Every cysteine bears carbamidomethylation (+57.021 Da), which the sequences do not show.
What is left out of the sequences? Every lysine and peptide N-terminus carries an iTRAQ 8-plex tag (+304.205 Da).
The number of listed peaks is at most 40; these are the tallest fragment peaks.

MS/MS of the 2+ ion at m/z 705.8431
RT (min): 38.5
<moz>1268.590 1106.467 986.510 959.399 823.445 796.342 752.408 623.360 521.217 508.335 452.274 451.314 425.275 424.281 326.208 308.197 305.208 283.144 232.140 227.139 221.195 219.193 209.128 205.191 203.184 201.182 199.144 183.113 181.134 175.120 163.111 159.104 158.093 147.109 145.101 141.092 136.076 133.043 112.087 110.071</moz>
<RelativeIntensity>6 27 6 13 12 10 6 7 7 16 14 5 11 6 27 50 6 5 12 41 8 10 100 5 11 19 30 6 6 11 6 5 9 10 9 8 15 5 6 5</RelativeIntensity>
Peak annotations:
m/z 112.087: Imm-R-NH3
m/z 133.043: Imm-C(cam)
m/z 136.076: Imm-Y
m/z 158.093: y1-NH3
m/z 175.120: y1
m/z 232.140: y2
m/z 424.281: a1
m/z 452.274: b1
m/z 521.217: y4
m/z 796.342: y6
m/z 959.399: y7
Best candidate: FYFQCEGR
Est. probability: 0.99
Mods: only the fixed ones | Formula: C57[13C]7H91N16[15N]O17S | Mass error: +0.8 ppm | Bond coverage: 5 of 7 | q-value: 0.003 | From protein: TBC1 domain family member 24 (TBC1D24, A0A452F6B2) | Taxon: Capra hircus | Measured neutral mass: 1409.672 Da | Stretches of unproven order: F3-Q4, C5-E6

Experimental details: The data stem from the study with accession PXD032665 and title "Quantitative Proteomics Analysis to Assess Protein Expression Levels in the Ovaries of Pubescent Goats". Origin (species): Capra hircus. The sample: strain: Anhui white goat; material: ovary; itraq mix: prepubertal and pubertal ovaries. For digestion, trypsin was used. Instrument of acquisition: Q Exactive HF.